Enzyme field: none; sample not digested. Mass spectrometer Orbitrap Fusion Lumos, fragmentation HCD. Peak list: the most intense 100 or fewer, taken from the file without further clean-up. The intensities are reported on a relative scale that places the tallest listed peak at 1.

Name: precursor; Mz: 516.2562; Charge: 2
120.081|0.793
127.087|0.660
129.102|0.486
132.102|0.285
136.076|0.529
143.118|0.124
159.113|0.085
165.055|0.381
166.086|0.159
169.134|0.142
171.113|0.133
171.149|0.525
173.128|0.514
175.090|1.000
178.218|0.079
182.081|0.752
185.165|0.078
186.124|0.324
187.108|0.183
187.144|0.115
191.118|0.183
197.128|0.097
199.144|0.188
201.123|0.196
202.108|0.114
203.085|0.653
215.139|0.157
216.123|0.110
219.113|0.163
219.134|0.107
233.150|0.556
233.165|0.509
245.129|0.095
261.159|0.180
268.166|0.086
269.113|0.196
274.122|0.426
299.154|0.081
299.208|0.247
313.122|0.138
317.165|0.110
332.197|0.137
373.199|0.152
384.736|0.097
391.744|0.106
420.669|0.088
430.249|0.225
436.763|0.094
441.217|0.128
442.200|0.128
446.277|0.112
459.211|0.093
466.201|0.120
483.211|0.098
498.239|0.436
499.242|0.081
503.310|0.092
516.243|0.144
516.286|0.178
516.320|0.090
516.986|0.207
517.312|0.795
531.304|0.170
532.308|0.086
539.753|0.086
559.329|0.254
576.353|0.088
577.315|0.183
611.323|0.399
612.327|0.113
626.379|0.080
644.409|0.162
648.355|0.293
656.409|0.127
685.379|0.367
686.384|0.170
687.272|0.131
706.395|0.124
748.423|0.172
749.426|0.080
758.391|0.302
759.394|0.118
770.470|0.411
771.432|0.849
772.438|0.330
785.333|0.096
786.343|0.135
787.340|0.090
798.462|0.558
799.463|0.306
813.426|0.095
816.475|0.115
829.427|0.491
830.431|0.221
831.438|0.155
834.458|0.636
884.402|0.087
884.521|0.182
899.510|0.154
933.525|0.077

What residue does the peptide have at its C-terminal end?
Y = tyrosine.

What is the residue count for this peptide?
Residue count: 9.

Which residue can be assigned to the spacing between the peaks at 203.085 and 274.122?
The separation is 71.037, consistent with alanine (A) at residue mass 71.037.

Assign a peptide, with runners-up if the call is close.
1. AMAFLGKMY: strong

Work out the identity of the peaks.
a2 (175.090), Imm-F (120.081), y1 (182.081), b2 (203.085), Imm-Y (136.076), y7 (829.427), y4 (498.239), b3 (274.122), y5 (611.323), y6 (758.391), int LGK (299.208), int LGKM (430.249), y7 isotope (830.431), y7 2nd isotope (831.438), y2 (313.122), int AFL (332.197), y3 (441.217), y6 isotope (759.394), y5 isotope (612.327), int FLGK (446.277), int GKM (317.165), y4 isotope (499.242)